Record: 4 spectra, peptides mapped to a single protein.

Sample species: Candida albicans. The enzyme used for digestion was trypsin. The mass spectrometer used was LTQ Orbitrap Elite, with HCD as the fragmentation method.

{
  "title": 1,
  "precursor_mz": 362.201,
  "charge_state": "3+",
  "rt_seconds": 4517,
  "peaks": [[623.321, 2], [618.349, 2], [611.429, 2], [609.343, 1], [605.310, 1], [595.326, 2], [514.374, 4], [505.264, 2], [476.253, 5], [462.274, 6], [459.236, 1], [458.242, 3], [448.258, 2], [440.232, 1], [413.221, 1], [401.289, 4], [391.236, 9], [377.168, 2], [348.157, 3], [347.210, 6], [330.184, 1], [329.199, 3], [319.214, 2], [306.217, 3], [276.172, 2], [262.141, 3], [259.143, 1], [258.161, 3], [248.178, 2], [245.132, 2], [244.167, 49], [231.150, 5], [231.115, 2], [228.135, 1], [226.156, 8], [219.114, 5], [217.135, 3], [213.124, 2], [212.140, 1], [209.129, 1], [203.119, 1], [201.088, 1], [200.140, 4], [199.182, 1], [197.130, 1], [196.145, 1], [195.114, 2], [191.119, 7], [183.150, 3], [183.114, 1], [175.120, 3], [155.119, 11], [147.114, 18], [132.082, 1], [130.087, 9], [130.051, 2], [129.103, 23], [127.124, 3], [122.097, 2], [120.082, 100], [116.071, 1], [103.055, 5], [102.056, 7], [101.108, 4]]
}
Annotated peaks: 147.114 [y1] | 244.167 [y2] | 391.236 [y3] | 462.274 [y4] | 609.343 [y5] | 276.172 [b2] | 347.210 [b3] | 476.253 [b4] | 623.321 [b5] | 129.103 [y1-H2O] | 130.087 [y1-NH3] | 226.156 [y2-H2O] | 258.161 [b2-H2O] | 259.143 [b2-NH3] | 329.199 [b3-H2O] | 330.184 [b3-NH3] | 458.242 [b4-H2O] | 605.310 [b5-H2O] | 101.108 [a1] | 248.178 [a2] | 319.214 [a3] | 448.258 [a4] | 595.326 [a5] | 191.119 [internal-FA-CO] | 201.088 [internal-AE] | 217.135 [internal-FP-CO] | 219.114 [internal-FA] | 245.132 [internal-FP] | 348.157 [internal-FAE] | 102.056 [imm E] | 120.082 [imm F]
Possible peptides:
1) KFAEFAFPK - 99%

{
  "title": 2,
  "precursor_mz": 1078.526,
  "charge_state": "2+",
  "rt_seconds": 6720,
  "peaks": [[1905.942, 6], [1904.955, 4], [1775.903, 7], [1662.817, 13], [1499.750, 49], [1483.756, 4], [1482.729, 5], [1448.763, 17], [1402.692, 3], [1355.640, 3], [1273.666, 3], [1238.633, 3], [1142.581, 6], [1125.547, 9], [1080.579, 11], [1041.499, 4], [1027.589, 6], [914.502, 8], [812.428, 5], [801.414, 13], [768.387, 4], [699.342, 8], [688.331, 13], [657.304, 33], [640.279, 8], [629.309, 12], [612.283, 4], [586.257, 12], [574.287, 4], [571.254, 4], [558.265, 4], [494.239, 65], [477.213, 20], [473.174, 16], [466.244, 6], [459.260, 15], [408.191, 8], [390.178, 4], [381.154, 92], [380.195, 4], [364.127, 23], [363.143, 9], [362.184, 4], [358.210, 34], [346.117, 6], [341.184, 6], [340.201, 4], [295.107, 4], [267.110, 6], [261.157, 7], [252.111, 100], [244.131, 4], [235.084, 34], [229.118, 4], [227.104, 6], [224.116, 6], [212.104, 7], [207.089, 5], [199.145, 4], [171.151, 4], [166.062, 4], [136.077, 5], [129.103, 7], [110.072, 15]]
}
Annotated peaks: 261.157 [y2] | 358.210 [y3] | 459.260 [y4] | 574.287 [y5] | 688.331 [y6] | 801.414 [y7] | 914.502 [y8] | 1027.589 [y9] | 1402.692 [y12] | 1499.750 [y13] | 1662.817 [y14] | 1775.903 [y15] | 1904.955 [y16] | 252.111 [b2] | 381.154 [b3] | 494.239 [b4] | 657.304 [b5] | 1355.640 [b11] | 129.103 [y1-H2O] | 244.131 [y2-NH3] | 340.201 [y3-H2O] | 341.184 [y3-NH3] | 1482.729 [y13-NH3] | 235.084 [b2-NH3] | 363.143 [b3-H2O] | 364.127 [b3-NH3] | 477.213 [b4-NH3] | 640.279 [b5-NH3] | 224.116 [a2] | 466.244 [a4] | 629.309 [a5] | 212.104 [internal-PN] | 227.104 [internal-PE] | 229.118 [internal-DI] | 267.110 [internal-HE] | 362.184 [internal-HEL-H2O] | 380.195 [internal-HEL] | 473.174 [internal-PEMD] | 586.257 [internal-PEMDI] | 699.342 [internal-PEMDII] | 110.072 [imm H] | 136.077 [imm Y]
Possible peptides:
1) NHELYPEMDIILNDTPNK - 99%

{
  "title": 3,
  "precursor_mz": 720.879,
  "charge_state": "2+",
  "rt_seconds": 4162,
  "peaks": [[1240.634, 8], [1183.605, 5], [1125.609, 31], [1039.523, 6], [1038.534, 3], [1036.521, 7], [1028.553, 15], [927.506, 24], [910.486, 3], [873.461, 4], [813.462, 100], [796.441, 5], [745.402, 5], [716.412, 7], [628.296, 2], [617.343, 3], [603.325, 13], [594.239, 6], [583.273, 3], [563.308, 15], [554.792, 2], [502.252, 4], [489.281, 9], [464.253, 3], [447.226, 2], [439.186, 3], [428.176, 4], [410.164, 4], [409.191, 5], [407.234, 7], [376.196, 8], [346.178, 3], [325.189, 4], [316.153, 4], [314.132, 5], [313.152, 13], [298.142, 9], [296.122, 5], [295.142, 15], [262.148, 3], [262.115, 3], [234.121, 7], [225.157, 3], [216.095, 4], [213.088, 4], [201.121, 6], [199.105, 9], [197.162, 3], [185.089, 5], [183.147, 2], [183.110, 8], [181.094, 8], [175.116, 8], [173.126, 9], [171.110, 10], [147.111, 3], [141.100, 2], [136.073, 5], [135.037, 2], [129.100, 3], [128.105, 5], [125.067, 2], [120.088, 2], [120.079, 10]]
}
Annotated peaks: 376.196 [y3] | 489.281 [y4] | 603.325 [y5] | 716.412 [y6] | 813.462 [y7] | 407.234 [y7²⁺] | 927.506 [y8] | 464.253 [y8²⁺] | 1028.553 [y9] | 1125.609 [y10] | 563.308 [y10²⁺] | 1240.634 [y11] | 316.153 [b3] | 628.296 [b6] | 796.441 [y7-NH3] | 910.486 [y8-NH3] | 554.792 [y10-NH3²⁺] | 298.142 [b3-H2O] | 213.088 [internal-DP] | 295.142 [internal-PTN-H2O] | 313.152 [internal-PTN] | 325.189 [internal-NPL] | 428.176 [internal-DPTN]
Possible peptides:
1) VTDPTNPLNLNSR - 99%

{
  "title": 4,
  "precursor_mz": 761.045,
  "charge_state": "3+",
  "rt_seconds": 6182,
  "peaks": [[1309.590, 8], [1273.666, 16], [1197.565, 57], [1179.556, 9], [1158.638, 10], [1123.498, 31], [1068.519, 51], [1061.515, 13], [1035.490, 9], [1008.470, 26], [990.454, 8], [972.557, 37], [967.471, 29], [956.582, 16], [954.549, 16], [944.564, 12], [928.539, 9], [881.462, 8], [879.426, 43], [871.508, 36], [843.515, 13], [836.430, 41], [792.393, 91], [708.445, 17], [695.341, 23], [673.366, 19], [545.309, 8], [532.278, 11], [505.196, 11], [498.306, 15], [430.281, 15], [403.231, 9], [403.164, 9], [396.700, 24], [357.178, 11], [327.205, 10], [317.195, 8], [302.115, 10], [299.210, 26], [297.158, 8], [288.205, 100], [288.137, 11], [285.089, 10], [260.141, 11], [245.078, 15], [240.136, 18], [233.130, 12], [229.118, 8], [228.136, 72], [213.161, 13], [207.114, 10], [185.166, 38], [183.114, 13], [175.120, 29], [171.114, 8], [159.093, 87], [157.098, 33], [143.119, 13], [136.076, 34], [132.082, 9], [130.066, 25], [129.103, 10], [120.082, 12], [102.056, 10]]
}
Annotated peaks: 175.120 [y1] | 288.205 [y2] | 403.231 [y3] | 532.278 [y4] | 695.341 [y5] | 792.393 [y6] | 396.700 [y6²⁺] | 879.426 [y7] | 1008.470 [y8] | 1123.498 [y9] | 213.161 [b2] | 498.306 [b4] | 708.445 [b6] | 871.508 [b7] | 972.557 [b8] | 1158.638 [b9] | 1273.666 [b10] | 990.454 [y8-H2O] | 954.549 [b8-H2O] | 185.166 [a2] | 843.515 [a7] | 944.564 [a8] | 229.118 [internal-DI] | 245.078 [internal-DE] | 260.141 [internal-TW-CO] | 288.137 [internal-TW] | 302.115 [internal-WD] | 403.164 [internal-TWD] | 505.196 [internal-PYED] | 102.056 [imm E] | 136.076 [imm Y] | 159.093 [imm W]
Possible peptides:
1) VIERPLYTWDESPYEDIR - 99%

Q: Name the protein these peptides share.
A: Mss51p (MSS51, A0A1D8PU44).

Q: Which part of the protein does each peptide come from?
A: VIERPLYTWDESPYEDIR (39-56), KFAEFAFPK (123-131), NHELYPEMDIILNDTPNK (382-399), VTDPTNPLNLNSR (409-421).

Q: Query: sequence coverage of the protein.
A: Covered: 58 of 435 residues = 13%.